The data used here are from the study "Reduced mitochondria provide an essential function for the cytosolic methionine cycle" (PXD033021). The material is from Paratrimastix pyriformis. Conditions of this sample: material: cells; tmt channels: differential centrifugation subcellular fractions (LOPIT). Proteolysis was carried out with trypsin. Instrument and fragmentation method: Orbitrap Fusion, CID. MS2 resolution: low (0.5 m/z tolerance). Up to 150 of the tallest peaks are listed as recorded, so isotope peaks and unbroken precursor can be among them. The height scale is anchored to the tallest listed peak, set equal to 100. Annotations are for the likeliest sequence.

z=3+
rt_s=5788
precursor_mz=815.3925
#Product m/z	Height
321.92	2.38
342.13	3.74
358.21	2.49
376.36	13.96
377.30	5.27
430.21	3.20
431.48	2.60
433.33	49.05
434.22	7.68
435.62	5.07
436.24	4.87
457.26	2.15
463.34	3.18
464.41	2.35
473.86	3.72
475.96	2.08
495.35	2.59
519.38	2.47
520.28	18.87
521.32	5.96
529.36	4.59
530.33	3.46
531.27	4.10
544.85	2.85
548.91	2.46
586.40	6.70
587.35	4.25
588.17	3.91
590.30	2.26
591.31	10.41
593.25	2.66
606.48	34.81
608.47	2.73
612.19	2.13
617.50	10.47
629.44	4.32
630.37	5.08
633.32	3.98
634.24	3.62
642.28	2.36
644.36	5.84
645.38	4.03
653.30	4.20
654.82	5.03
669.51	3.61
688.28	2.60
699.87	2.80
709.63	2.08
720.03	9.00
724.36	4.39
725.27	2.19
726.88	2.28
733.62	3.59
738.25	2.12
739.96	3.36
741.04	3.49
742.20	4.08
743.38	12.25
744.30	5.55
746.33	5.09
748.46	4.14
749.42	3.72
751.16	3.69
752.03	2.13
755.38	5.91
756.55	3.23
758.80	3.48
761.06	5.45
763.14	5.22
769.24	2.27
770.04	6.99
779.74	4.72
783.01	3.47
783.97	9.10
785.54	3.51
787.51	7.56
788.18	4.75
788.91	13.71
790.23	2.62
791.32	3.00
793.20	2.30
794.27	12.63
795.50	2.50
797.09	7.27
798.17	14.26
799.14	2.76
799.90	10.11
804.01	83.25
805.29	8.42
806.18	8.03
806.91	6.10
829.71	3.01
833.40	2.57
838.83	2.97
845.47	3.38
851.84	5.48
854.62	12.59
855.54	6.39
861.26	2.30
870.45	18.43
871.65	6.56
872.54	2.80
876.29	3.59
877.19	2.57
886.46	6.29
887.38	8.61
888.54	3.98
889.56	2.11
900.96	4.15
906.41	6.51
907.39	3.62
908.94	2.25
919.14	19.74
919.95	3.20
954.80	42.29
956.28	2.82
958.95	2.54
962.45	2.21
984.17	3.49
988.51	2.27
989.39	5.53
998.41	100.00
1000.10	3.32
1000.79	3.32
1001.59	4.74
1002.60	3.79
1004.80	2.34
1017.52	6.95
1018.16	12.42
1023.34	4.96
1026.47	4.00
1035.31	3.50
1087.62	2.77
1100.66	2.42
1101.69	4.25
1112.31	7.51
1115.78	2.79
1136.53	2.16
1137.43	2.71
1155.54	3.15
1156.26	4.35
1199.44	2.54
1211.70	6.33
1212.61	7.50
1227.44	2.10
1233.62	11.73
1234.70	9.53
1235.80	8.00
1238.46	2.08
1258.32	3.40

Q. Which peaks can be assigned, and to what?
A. 529.36 [y4]; 644.36 [y5 +D]; 743.38 [y6 +V]; 906.41 [y7 +Y]; 1136.53 [y9 +TE]; 1233.62 [y10 +P]; 617.50 [y10 2+]; 358.21 [b1 +(+229.16)-Q]; 495.35 [b2 +H]; 642.28 [b3 +F]; 755.38 [b4 +I]; 870.45 [b5 +D]; 606.48 [b8 2+ +PED]; 744.30 [y6 M+1]; 756.55 [b4 M+1]; 907.39 [y7 M+1]; 1234.70 [y10 M+1]

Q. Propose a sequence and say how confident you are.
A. (+229.16)-QHFIDPEDPTEYVDEQPR (very strong)

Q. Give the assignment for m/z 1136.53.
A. The ion y9 gives the peak at m/z 1136.53; it corresponds to the last 9 residues (TEYVDEQPR), charge 1+.

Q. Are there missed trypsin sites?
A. Missed sites: 0.

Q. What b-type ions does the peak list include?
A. b1, b2, b3, b4, b5 and b8.

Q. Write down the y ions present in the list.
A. y4, y5, y6, y7, y9 and y10.